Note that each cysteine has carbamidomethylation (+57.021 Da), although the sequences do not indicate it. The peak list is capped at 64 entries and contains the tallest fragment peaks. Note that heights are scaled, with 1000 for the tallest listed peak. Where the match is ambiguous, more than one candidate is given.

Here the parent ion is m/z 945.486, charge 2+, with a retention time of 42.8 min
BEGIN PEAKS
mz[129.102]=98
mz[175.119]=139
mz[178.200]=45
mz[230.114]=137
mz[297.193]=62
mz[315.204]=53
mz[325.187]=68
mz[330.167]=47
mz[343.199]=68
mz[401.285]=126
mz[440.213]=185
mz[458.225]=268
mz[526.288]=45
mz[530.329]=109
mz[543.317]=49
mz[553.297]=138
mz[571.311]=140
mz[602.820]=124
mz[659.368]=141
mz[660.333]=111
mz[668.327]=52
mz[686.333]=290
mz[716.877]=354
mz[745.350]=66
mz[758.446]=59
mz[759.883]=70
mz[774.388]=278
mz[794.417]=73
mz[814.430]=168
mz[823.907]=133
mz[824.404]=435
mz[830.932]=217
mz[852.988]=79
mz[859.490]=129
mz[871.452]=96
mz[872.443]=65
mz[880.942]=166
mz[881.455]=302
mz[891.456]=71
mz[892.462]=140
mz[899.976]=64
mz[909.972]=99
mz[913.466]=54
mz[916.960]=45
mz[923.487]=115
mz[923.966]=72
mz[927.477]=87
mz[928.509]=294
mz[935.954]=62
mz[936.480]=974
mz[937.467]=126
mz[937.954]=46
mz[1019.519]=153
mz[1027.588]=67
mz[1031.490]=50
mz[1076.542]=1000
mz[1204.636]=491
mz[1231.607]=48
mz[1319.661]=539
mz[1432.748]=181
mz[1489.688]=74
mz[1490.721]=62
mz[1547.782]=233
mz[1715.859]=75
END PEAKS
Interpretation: AGTLDLDKGCTVEELLR
Posterior probability: 99%
Also possible: none close
Matched intensity: 76%
Backbone bonds with an ion: 15 of 16
Neutral mass: 1888.957 Da
Peak annotations: {"175.12": "y1", "230.11": "b3", "315.20": "a4", "325.19": "b4-18", "330.17": "int TLD", "343.20": "b4", "401.29": "y3", "440.21": "b5-18", "458.23": "b5", "530.33": "y4", "543.32": "a6", "553.30": "b6-18", "571.31": "b6", "602.82": "y10^2", "659.37": "y5", "660.33": "y11^2", "668.33": "b7-18", "686.33": "b7", "716.88": "y12^2", "745.35": "b14^2", "758.45": "y6", "774.39": "y13^2", "814.43": "b8", "830.93": "y14^2", "859.49": "y7", "871.45": "b9", "872.44": "y15-18^2", "881.46": "y15^2", "909.97": "y16^2", "936.48": "parent-18^2", "1019.52": "y8", "1031.49": "b10", "1076.54": "y9", "1204.64": "y10", "1231.61": "b12", "1319.66": "y11", "1432.75": "y12", "1489.69": "b14", "1547.78": "y13", "1715.86": "b16"}

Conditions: Conditions of this sample: run type: standard. Fragmentation: HCD. Material: synthetic peptides.